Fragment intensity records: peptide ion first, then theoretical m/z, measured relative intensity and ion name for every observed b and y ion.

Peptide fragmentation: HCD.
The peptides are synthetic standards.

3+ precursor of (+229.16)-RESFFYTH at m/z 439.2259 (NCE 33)
mz=156.077; intensity=999; annotation=y1
mz=193.639; intensity=40; annotation=b1++
mz=257.124; intensity=110; annotation=y2
mz=258.161; intensity=30; annotation=b2++
mz=301.677; intensity=50; annotation=b3++
mz=375.211; intensity=120; annotation=b4++
mz=386.271; intensity=10; annotation=b1
mz=420.188; intensity=50; annotation=y3
mz=448.745; intensity=519; annotation=b5++
mz=530.277; intensity=400; annotation=b6++
mz=580.801; intensity=160; annotation=b7++
mz=749.414; intensity=60; annotation=b4
mz=896.483; intensity=150; annotation=b5
mz=1059.546; intensity=40; annotation=b6

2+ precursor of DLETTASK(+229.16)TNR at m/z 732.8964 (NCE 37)
mz=175.119; intensity=949; annotation=y1
mz=229.118; intensity=759; annotation=b2
mz=358.161; intensity=220; annotation=b3
mz=390.210; intensity=200; annotation=y3
mz=503.796; intensity=170; annotation=y7++
mz=554.320; intensity=789; annotation=y8++
mz=618.841; intensity=310; annotation=y9++
mz=675.383; intensity=999; annotation=y10++
mz=834.500; intensity=300; annotation=y5
mz=905.537; intensity=430; annotation=y6
mz=1006.584; intensity=649; annotation=y7
mz=1107.632; intensity=619; annotation=y8
mz=1176.631; intensity=170; annotation=b9
mz=1236.675; intensity=460; annotation=y9

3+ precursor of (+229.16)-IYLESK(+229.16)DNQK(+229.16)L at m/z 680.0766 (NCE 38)
mz=343.254; intensity=999; annotation=b1
mz=489.360; intensity=285; annotation=y2
mz=506.318; intensity=428; annotation=b2
mz=596.871; intensity=143; annotation=b6++
mz=617.418; intensity=143; annotation=y3
mz=619.402; intensity=285; annotation=b3
mz=645.893; intensity=571; annotation=y7++
mz=654.384; intensity=999; annotation=b7++
mz=710.414; intensity=285; annotation=y8++
mz=711.406; intensity=143; annotation=b8++
mz=731.461; intensity=714; annotation=y4
mz=748.444; intensity=285; annotation=b4
mz=766.956; intensity=285; annotation=y9++
mz=775.435; intensity=143; annotation=b9++
mz=846.488; intensity=143; annotation=y5
mz=848.488; intensity=999; annotation=y10++

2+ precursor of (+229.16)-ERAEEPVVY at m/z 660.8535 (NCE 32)
mz=182.081; intensity=130; annotation=y1
mz=281.150; intensity=130; annotation=y2
mz=358.200; intensity=100; annotation=b4++
mz=359.213; intensity=20; annotation=b1
mz=422.722; intensity=310; annotation=b5++
mz=471.248; intensity=749; annotation=b6++
mz=477.271; intensity=30; annotation=y4
mz=515.314; intensity=20; annotation=b2
mz=520.782; intensity=999; annotation=b7++
mz=570.317; intensity=589; annotation=b8++
mz=715.394; intensity=50; annotation=b4
mz=844.436; intensity=130; annotation=b5
mz=941.489; intensity=30; annotation=b6
mz=962.494; intensity=10; annotation=y8
mz=1040.557; intensity=260; annotation=b7
mz=1139.626; intensity=40; annotation=b8

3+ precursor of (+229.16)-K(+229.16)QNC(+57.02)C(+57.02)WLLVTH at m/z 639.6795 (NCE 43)
mz=156.077; intensity=999; annotation=y1
mz=257.124; intensity=200; annotation=y2
mz=294.218; intensity=40; annotation=b1++
mz=356.193; intensity=20; annotation=y3
mz=358.247; intensity=40; annotation=b2++
mz=415.268; intensity=110; annotation=b3++
mz=495.284; intensity=190; annotation=b4++
mz=575.299; intensity=599; annotation=b5++
mz=587.428; intensity=50; annotation=b1
mz=668.339; intensity=250; annotation=b6++
mz=715.487; intensity=20; annotation=b2
mz=724.881; intensity=90; annotation=b7++
mz=781.423; intensity=10; annotation=b8++
mz=989.560; intensity=10; annotation=b4
mz=1149.591; intensity=30; annotation=b5

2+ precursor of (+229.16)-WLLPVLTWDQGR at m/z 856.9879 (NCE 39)
mz=175.119; intensity=150; annotation=y1
mz=360.199; intensity=979; annotation=y3
mz=416.250; intensity=979; annotation=b1
mz=475.226; intensity=70; annotation=y4
mz=529.334; intensity=999; annotation=b2
mz=642.418; intensity=669; annotation=b3
mz=762.353; intensity=90; annotation=y6
mz=838.539; intensity=140; annotation=b5
mz=875.437; intensity=90; annotation=y7
mz=951.623; intensity=60; annotation=b6
mz=1052.671; intensity=80; annotation=b7
mz=1071.558; intensity=879; annotation=y9
mz=1184.642; intensity=260; annotation=y10
mz=1297.726; intensity=250; annotation=y11

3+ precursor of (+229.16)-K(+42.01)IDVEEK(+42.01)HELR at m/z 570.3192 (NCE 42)
mz=175.119; intensity=360; annotation=y1
mz=200.642; intensity=40; annotation=b1++
mz=277.656; intensity=160; annotation=y4++
mz=288.203; intensity=470; annotation=y2
mz=314.697; intensity=50; annotation=b3++
mz=362.709; intensity=30; annotation=y5++
mz=400.276; intensity=729; annotation=b1
mz=417.246; intensity=280; annotation=y3
mz=513.360; intensity=220; annotation=b2
mz=554.305; intensity=350; annotation=y4
mz=628.387; intensity=999; annotation=b3
mz=724.410; intensity=140; annotation=y5
mz=727.455; intensity=150; annotation=b4
mz=853.453; intensity=100; annotation=y6
mz=856.498; intensity=110; annotation=b5
mz=982.495; intensity=40; annotation=y7
mz=985.540; intensity=60; annotation=b6